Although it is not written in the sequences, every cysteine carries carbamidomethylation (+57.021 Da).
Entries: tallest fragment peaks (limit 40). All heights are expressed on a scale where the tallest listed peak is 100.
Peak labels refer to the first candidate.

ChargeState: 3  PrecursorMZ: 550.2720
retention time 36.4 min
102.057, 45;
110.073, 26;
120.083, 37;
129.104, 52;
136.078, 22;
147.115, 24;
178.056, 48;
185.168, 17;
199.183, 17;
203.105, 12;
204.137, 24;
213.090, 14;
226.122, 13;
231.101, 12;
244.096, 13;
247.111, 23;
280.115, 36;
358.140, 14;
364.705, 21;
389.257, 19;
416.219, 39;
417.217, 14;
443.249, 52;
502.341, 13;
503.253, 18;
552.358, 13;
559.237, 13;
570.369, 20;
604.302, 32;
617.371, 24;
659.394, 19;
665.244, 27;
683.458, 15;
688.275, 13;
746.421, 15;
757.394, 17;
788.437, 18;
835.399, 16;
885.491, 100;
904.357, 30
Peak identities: [(147.115, "y1"), (659.394, "y5"), (788.437, "y6"), (885.491, "y7"), (443.249, "y7^2+"), (665.244, "b5"), (129.104, "y1-H2O"), (280.115, "a2"), (358.140, "DQN internal"), (102.057, "Imm-E"), (120.083, "Imm-F")]
Interpretation: CFDQNVPEEINRK 0.90
PTMs: only the fixed ones | Monoisotopic mass: 1647.7675 Da | Precursor mass error: +16.2 ppm | Source protein: UDP-N-acetylglucosamine 2-epimerase (Non-hydrolyzing) (wecB, A0AAW9JSX2) | Residues whose order the peaks leave open: C1-N5, E9-R12

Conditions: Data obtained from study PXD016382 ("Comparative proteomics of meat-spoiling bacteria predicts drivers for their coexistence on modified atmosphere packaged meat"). The sample: material: bacterial cells; medium: meat simulation medium; time: exponential growth phase. The digesting enzyme was trypsin. MS2 spectra: HCD, acquired on Q Exactive HF-X.